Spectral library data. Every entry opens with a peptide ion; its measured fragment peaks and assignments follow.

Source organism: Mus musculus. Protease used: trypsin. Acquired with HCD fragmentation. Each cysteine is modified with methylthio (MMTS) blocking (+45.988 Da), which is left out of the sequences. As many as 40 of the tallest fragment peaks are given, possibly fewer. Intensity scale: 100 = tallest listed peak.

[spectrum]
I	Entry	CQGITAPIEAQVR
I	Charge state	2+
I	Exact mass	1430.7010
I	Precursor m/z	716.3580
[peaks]
984.548 | 100 [y9]
812.463 | 94 [y7]
335.084 | 53 [b3]
1154.653 | 37 [y11]
278.063 | 36 [b2]
883.501 | 33 [y8]
167.031 | 16
420.174 | 14 [a4]
208.022 | 11
122.010 | 10 [a1]
261.036 | 9 [b2-NH3]
729.390 | 9
473.283 | 8 [y4]
489.159 | 7
175.119 | 7 [y1]
186.087 | 6 [int. QG]
244.166 | 6
1097.636 | 6 [y10]
182.069 | 6
303.299 | 5
129.102 | 5
403.148 | 5
147.113 | 5
110.072 | 4
406.735 | 4 [y7++]
602.327 | 4 [y5]
101.071 | 4 [imm(Q)]
473.241 | 4
318.058 | 4 [b3-NH3]
109.392 | 4
325.187 | 4
215.139 | 4 [int. IT]
448.169 | 4 [b4]
365.182 | 4
972.475 | 3
254.150 | 3
230.059 | 3
143.118 | 3
120.081 | 3
136.076 | 3
How sure: firm

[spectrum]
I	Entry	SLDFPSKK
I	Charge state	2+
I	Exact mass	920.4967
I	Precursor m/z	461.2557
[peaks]
173.129 | 100 [a2]
86.097 | 34 [imm(L/I)]
448.252 | 29
201.123 | 26 [b2]
459.293 | 25 [y4]
102.055 | 24
721.389 | 24 [y6]
129.102 | 17 [y1-H2O]
606.362 | 16 [y5]
70.066 | 16 [imm(P)]
207.886 | 13
316.151 | 12 [b3]
84.081 | 12 [imm(K-NH3)]
561.337 | 12
175.119 | 12
147.113 | 12 [y1]
313.187 | 11 [int. PSK]
185.092 | 11 [int. PS]
301.187 | 10
361.220 | 9
84.045 | 9
213.087 | 8
120.081 | 8 [imm(F)]
274.188 | 8
72.081 | 7
690.379 | 6
342.130 | 6
244.166 | 6
110.072 | 6
195.077 | 6
136.076 | 6
249.098 | 5
324.118 | 5
130.087 | 5 [y1-NH3]
140.071 | 5
267.109 | 5
203.103 | 5
303.293 | 4
167.082 | 4 [int. PS-H2O]
235.108 | 4
How sure: firm

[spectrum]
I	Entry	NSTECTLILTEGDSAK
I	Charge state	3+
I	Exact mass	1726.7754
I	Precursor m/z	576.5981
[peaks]
707.321 | 100 [y7]
820.405 | 83 [y8]
229.155 | 73
725.295 | 48
477.230 | 42 [y5]
606.272 | 42 [y6]
838.380 | 34
207.562 | 26
215.139 | 26 [int. TL]
147.113 | 24 [y1]
833.427 | 20
207.575 | 20
129.102 | 18 [y1-H2O]
777.290 | 18 [b7-H2O]
298.119 | 17
157.061 | 17
611.252 | 16
933.491 | 16 [y9]
270.123 | 15
708.269 | 15
802.395 | 15 [y8-H2O]
795.304 | 14 [b7]
202.082 | 13 [b2]
760.263 | 13
120.081 | 13
305.182 | 13 [y3]
231.098 | 13 [int. TE]
288.134 | 12
174.087 | 12 [a2]
187.144 | 11 [int. TL-CO]
263.140 | 11
778.281 | 11 [b7-NH3]
130.086 | 11 [y1-NH3]
664.206 | 11 [b6-H2O]
260.196 | 11
136.076 | 11
203.103 | 10 [int. TE-CO]
749.455 | 10
682.216 | 10 [b6]
130.065 | 10
How sure: firm

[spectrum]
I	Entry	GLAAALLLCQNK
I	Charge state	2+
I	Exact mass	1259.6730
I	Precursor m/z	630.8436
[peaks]
764.379 | 100 [y6]
242.150 | 91 [b3]
538.211 | 84 [y4]
651.295 | 84 [y5]
948.500 | 82 [y8]
877.463 | 80 [y7]
171.113 | 63 [b2]
143.118 | 49 [a2]
1019.537 | 49 [y9]
1090.574 | 40 [y10]
384.224 | 38 [b5]
313.187 | 38 [b4]
497.308 | 30 [b6]
356.229 | 29 [a5]
261.156 | 25 [y2]
214.118 | 25 [int. AAA]
469.314 | 18 [a6]
452.286 | 18
197.128 | 17
285.192 | 16 [a4]
268.166 | 15
389.214 | 15 [y3]
610.393 | 14 [b7]
339.203 | 14
372.187 | 14 [y3-NH3]
905.515 | 13
204.098 | 13
271.140 | 13
381.249 | 11
177.102 | 10
327.203 | 10 [int. LAAA]
256.165 | 10 [int. LAA]
187.144 | 10
143.082 | 10 [int. AA]
426.271 | 10
185.129 | 9 [int. LA]
400.199 | 9
371.205 | 9 [y3-H2O]
187.071 | 9
854.421 | 9
How sure: firm